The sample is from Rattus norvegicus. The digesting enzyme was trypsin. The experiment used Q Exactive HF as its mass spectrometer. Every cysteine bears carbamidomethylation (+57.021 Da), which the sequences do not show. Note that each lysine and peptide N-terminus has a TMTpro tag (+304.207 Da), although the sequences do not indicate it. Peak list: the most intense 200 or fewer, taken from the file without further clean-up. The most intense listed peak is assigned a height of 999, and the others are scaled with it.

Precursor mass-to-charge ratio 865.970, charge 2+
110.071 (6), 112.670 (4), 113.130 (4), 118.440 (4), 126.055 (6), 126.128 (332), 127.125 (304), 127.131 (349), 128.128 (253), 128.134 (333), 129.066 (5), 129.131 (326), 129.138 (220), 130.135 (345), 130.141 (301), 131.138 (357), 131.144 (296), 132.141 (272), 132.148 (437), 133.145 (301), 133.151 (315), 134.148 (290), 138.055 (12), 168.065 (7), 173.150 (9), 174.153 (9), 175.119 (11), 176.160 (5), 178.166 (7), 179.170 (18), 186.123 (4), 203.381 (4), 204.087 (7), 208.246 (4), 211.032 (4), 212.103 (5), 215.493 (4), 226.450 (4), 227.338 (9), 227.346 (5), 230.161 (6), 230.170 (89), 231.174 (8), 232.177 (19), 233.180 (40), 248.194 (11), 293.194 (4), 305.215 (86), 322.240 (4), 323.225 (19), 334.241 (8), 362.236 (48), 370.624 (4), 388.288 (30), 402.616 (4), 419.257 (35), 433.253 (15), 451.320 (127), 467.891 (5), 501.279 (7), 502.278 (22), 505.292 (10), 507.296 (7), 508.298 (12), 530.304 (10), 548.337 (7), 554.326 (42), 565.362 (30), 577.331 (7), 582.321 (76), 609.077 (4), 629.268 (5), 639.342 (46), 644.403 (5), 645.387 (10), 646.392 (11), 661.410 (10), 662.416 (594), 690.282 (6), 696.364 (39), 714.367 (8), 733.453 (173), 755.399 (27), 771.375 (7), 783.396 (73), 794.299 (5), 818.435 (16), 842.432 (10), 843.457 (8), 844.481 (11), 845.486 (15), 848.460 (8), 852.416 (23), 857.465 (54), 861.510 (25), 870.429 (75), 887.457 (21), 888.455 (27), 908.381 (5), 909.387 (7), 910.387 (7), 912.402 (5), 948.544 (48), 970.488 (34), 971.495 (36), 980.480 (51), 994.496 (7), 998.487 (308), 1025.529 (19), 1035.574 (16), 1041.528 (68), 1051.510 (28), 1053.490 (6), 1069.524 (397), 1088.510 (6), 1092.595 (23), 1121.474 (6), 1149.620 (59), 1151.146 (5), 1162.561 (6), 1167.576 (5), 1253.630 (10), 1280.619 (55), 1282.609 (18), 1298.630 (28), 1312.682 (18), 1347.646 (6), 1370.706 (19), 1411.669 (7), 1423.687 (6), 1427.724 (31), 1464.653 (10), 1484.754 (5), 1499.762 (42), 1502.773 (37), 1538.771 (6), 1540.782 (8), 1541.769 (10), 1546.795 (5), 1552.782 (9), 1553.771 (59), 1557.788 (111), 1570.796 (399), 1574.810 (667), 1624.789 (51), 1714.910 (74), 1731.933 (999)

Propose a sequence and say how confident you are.
GGYGGSSQAPNK
Match probability: 0.99

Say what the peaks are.
126.128 [reporter ion] | 127.125 [reporter ion] | 127.131 [reporter ion] | 128.128 [reporter ion] | 128.134 [reporter ion] | 129.131 [reporter ion] | 129.138 [reporter ion] | 130.135 [reporter ion] | 130.141 [reporter ion] | 131.138 [reporter ion] | 131.144 [reporter ion] | 132.141 [reporter ion] | 132.148 [reporter ion] | 133.145 [reporter ion] | 133.151 [reporter ion] | 134.148 [reporter ion] | 212.103 [int. PN] | 305.215 [tag ion] | 334.241 [a1] | 362.236 [b1] | 419.257 [b2] | 451.320 [y1] | 548.337 [y2-17] | 554.326 [a3] | 565.362 [y2] | 582.321 [b3] | 639.342 [b4] | 644.403 [y3-18] | 645.387 [y3-17] | 662.416 [y3] | 696.364 [b5] | 733.453 [y4] | 755.399 [a6] | 783.396 [b6] | 842.432 [a7] | 844.481 [y5-17] | 852.416 [b7-18] | 861.510 [y5] | 870.429 [b7] | 948.544 [y6] | 970.488 [a8] | 971.495 [a8 13C] | 980.480 [b8-18] | 998.487 [b8] | 1035.574 [y7] | 1041.528 [a9] | 1051.510 [b9-18] | 1069.524 [b9] | 1092.595 [y8] | 1149.620 [y9] | 1280.619 [b11] | 1312.682 [y10]